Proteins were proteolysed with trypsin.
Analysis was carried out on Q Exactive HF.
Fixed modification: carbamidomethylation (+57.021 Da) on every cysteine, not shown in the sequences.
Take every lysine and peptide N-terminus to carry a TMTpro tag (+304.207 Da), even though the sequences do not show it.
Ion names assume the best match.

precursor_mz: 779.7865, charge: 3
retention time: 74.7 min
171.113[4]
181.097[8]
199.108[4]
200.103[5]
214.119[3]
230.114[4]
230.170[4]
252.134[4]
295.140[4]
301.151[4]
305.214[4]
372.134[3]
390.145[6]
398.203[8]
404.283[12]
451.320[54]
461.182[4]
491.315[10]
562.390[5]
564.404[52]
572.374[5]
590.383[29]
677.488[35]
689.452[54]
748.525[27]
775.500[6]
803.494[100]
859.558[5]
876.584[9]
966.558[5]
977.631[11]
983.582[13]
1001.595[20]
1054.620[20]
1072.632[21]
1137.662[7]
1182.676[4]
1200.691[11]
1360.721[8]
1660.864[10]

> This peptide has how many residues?
Residue count: 16.

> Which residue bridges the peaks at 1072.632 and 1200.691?
The observed gap, 128.059, agrees with the residue mass of glutamine (Q), 128.059.

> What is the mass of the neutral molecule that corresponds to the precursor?
With 1.00728 as the proton mass, (m/z − 1.00728) × 3 = 2336.338 Da.

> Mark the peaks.
451.32 [y1] | 564.40 [y2] | 677.49 [y3] | 748.53 [y4] | 876.58 [y5] | 977.63 [y6] | 1137.66 [y7] | 404.28 [b1] | 491.32 [b2] | 590.38 [b3] | 689.45 [b4] | 803.49 [b5] | 1001.60 [b7] | 1072.63 [b8] | 1200.69 [b9] | 1360.72 [b10] | 1660.86 [b13] | 859.56 [y5-NH3] | 572.37 [b3-H2O] | 983.58 [b7-H2O] | 1054.62 [b8-H2O] | 1182.68 [b9-H2O] | 562.39 [a3] | 775.50 [a5] | 171.11 [int PT-CO] | 181.10 [int PT-H2O] | 199.11 [int PT] | 200.10 [int AQ] | 214.12 [int VN] | 230.11 [int TQ] | 301.15 [int TAQ] | 372.13 [int QCT-H2O] | 390.15 [int QCT] | 398.20 [int PTAQ] | 461.18 [int TAQC] | 305.21 [whole tag]

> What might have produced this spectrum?
VSVVNPTAQCTQALLK
Confidence: 0.99
Next best: none in contention

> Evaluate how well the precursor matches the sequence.
m/z (calc) = 779.7867; error = -0.3 ppm.

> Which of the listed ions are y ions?
y1, y2, y3, y4, y5, y6 and y7.

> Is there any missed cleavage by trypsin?
Zero.